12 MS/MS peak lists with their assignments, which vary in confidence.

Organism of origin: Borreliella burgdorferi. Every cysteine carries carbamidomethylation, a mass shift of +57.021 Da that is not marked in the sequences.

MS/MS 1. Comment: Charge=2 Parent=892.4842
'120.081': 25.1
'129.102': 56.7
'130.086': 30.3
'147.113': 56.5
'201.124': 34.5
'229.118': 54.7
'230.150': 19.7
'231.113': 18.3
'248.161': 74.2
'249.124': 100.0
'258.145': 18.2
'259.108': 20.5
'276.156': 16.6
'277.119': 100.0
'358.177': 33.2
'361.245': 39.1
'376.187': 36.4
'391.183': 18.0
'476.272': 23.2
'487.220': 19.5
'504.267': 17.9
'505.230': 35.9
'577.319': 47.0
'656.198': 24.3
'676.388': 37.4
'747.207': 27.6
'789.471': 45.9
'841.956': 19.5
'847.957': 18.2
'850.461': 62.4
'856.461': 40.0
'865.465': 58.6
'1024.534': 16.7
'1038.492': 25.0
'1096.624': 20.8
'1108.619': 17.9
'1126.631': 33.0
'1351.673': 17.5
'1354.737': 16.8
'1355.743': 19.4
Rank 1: unassigned
Observed mass: 1782.954 Da

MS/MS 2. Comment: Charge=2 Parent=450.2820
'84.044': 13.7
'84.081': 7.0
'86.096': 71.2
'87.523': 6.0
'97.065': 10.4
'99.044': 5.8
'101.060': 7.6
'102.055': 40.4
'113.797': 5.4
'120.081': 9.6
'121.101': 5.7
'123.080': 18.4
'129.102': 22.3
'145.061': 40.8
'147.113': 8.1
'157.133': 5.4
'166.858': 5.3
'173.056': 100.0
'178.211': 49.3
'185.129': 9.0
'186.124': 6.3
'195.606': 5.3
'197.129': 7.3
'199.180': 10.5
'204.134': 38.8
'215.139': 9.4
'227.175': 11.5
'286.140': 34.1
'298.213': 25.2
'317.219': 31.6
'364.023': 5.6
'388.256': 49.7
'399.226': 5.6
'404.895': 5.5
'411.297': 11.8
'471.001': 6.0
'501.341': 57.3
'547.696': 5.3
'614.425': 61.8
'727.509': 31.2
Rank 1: (ac)-EILIALGK picked at isotope +1 90%
Modifications: acetylation on the N-terminus | Observed mass: 898.549 Da (M+1 peak)
Ions assigned:
86.096	imm(L/I)
614.425	y6
501.341	y5
388.256	y4
102.055	imm(E)
204.134	y2
317.219	y3
727.509	y7
298.213	int(LIA)
129.102	y1-18
84.044	imm(E-18)
411.297	int(ILIA)
227.175	int(IL)
199.180	int(IL-28)
185.129	int(IA)
147.113	y1
84.081	imm(K-17)
186.124	y2-18
157.133	int(IA-28)

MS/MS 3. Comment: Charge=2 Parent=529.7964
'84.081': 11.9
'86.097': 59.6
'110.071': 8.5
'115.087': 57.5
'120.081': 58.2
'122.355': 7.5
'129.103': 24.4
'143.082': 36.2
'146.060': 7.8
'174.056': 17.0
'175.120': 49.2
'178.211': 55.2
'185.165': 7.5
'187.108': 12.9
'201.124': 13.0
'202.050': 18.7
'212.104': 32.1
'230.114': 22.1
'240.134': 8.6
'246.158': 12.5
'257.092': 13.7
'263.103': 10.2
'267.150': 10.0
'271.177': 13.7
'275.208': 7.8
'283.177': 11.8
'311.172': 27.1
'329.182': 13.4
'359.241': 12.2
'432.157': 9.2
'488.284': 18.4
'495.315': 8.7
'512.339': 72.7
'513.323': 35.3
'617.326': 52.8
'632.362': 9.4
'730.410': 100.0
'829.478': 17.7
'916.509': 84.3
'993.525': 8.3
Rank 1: (ac)-VSVIEEIAR picked at isotope +1 90%
Modifications: acetylation on the N-terminus | Observed mass: 1057.578 Da (M+1 peak)
Ions assigned:
730.410	y6
916.509	y8
86.097	imm(L/I)
617.326	y5
175.120	y1
488.284	y4
829.478	y7
201.124	a2
246.158	y2
359.241	y3

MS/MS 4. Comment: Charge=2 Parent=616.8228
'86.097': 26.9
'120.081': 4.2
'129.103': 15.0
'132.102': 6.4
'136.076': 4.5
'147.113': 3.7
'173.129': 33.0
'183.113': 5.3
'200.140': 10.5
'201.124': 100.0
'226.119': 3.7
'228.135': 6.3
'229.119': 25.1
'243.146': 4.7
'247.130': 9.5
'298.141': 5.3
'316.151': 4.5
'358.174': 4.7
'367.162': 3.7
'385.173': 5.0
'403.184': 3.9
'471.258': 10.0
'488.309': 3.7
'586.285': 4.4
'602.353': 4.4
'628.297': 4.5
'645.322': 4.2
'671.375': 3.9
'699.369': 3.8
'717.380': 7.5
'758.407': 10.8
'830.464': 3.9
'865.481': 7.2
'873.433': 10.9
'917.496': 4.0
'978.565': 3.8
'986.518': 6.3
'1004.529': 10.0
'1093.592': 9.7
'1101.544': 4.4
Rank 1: SINDDLSKIN(deam)L 85%; else SIN(deam)DDLSKINL 10%
Positional isomers that this scan does not fully resolve.
Modifications: deamidation on N10 | Observed mass: 1231.631 Da
Ions assigned (best match):
201.124	b2
173.129	a2
86.097	imm(L/I)
229.119	y2-18
873.433	b8
200.140	int(IN-28)
247.130	y2
132.102	y1
986.518	b9
228.135	int(IN)
183.113	b2-18
298.141	b3-17
316.151	int(DLS)
1101.544	b10
488.309	y4

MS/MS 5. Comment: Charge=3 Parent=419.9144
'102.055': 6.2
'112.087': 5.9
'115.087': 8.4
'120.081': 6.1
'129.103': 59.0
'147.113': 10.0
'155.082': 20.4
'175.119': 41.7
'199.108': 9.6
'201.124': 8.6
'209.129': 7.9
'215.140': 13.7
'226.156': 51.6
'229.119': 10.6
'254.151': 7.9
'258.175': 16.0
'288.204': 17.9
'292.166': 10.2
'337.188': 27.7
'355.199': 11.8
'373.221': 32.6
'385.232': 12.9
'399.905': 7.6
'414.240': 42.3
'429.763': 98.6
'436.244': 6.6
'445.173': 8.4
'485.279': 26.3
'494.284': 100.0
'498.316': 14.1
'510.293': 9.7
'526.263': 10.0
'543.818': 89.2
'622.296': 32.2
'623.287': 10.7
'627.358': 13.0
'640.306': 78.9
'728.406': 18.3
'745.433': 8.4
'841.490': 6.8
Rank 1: unknown
Observed mass: 1256.721 Da

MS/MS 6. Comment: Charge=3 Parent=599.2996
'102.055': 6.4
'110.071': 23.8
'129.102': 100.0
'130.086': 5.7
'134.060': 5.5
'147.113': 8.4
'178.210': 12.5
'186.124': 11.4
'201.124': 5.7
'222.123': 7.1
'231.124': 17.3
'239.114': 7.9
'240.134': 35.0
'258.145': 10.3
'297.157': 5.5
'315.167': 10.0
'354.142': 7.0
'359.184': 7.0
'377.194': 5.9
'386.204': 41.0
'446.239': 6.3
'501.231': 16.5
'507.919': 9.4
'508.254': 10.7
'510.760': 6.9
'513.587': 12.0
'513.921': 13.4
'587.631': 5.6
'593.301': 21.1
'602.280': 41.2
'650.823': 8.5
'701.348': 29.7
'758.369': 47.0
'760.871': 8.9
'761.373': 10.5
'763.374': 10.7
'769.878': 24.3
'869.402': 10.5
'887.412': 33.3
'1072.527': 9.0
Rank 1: unassigned
Observed mass: 1794.877 Da

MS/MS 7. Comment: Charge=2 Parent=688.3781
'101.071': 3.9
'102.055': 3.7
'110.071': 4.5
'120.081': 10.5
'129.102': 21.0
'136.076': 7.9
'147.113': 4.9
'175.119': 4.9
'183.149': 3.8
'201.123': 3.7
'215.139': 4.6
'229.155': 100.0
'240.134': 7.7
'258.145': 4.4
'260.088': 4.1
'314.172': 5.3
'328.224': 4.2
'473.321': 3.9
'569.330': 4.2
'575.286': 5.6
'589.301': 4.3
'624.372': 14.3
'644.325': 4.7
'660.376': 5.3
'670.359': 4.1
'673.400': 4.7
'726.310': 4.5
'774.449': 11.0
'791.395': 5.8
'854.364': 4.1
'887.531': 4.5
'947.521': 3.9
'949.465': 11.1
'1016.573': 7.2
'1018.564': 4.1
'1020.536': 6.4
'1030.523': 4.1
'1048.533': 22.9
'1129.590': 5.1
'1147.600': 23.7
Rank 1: unidentified
Observed mass: 1374.742 Da

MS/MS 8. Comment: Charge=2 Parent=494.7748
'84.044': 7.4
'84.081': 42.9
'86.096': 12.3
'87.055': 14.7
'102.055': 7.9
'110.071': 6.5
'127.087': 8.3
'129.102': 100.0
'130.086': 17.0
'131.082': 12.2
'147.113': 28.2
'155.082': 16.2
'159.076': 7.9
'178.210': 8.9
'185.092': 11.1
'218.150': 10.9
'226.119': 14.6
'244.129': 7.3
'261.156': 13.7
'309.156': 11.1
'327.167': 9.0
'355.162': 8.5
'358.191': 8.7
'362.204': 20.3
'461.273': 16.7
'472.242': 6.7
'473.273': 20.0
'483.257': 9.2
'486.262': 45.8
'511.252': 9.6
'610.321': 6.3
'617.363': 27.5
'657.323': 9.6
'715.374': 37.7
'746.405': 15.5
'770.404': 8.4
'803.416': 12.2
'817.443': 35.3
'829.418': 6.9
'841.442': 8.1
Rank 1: no confident match
Observed mass: 987.535 Da

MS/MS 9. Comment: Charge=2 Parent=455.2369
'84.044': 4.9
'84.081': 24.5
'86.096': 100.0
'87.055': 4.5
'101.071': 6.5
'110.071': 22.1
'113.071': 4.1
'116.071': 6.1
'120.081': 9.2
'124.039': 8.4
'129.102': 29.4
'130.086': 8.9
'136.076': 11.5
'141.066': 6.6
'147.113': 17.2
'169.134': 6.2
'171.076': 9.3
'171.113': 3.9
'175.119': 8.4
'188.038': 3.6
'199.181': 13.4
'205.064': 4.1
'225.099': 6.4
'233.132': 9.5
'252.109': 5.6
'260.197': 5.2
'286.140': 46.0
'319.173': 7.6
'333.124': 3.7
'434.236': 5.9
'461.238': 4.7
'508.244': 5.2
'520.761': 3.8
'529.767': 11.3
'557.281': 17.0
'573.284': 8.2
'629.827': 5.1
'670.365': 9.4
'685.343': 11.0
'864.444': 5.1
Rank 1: (ac)-GHLTHGSR picked at isotope +3 99%
Modifications: acetylation on the N-terminus | Observed mass: 908.459 Da (M+3 peak)
Ions assigned:
86.096	imm(L/I)
110.071	imm(H)
557.281	y5
670.365	y6
175.119	y1
319.173	y3

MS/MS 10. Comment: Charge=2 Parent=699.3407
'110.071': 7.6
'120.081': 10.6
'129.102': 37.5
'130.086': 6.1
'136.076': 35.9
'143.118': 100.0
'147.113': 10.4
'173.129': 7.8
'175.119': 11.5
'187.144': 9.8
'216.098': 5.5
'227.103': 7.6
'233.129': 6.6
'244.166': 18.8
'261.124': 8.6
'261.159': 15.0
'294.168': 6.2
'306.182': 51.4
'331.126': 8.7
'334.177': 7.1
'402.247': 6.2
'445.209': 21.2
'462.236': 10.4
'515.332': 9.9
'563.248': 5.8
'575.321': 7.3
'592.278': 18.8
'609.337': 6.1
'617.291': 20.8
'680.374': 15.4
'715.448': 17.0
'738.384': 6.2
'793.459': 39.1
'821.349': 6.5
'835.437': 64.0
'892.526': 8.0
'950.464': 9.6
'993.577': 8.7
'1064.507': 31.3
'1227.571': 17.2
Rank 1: (ac)-KYNDDVSMQKK 98%
Modifications: acetylation on the N-terminus | Observed mass: 1396.667 Da
Ions assigned:
143.118	a1
835.437	y7
306.182	a2
129.102	y1-18
136.076	imm(Y)
1064.507	y9
1227.571	y10
147.113	y1
950.464	y8
331.126	b5-17^2+
334.177	b2
130.086	y1-17
563.248	b4

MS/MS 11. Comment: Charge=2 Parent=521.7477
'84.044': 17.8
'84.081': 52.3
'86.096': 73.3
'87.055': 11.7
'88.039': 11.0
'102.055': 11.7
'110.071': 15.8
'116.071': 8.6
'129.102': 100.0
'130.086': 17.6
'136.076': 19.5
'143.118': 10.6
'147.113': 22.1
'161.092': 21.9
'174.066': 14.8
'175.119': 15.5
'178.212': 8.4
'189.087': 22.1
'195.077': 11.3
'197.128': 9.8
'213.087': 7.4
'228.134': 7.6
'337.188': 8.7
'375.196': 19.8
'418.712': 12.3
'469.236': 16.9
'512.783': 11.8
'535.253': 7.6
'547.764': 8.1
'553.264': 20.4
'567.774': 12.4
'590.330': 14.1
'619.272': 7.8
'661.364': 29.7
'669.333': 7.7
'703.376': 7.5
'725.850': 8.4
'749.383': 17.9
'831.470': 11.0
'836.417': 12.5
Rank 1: NIFN(deam)ENYK 90%; else N(deam)IFNENYK 10%
Positional isomers that this scan does not fully resolve.
Modifications: deamidation on N4 | Observed mass: 1041.481 Da
Ions assigned (best match):
129.102	y1-18
86.096	imm(L/I)
84.081	imm(K-17)
147.113	y1
553.264	y4
136.076	imm(Y)
84.044	imm(E-18)
130.086	y1-17
102.055	imm(E)
87.055	a1
619.272	b5
535.253	y4-18
228.134	b2

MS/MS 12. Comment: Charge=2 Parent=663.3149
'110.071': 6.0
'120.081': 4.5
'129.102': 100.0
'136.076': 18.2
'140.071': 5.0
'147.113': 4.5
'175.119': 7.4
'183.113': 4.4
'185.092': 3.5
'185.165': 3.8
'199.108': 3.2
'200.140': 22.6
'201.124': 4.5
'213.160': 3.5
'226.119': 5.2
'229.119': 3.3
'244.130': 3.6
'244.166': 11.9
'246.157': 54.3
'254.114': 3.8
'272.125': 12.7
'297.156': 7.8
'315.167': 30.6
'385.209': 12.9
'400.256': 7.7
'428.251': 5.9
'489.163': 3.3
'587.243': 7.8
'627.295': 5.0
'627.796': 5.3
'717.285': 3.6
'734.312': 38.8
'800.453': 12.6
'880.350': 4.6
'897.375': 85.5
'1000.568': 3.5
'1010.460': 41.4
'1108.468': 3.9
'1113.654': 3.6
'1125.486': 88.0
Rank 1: no reliable match
Observed mass: 1324.615 Da